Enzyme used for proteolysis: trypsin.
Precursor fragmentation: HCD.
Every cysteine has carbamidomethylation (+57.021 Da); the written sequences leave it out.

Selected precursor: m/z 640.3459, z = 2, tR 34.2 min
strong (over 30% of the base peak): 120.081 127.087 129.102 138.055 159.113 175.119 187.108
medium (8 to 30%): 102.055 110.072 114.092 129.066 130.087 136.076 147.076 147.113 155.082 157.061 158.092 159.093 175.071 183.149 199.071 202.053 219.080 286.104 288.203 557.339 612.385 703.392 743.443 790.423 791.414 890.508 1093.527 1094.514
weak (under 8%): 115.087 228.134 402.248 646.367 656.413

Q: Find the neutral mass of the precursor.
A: 1278.677 Da = 2 × (m/z − 1.00728).

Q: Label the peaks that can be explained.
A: 175.119 is y1+ | 557.339 is y5+ | 656.413 is y6+ | 743.443 is y7+ | 890.508 is y8+ | 219.080 is b2+ | 158.092 is y1-NH3+ | 155.082 is b2-CH4SO+ | 120.081 is imm F

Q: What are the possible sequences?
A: AM[Oxidation]K[Carbamyl]FSVSPVVR
Match confidence: strong

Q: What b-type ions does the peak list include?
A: b2.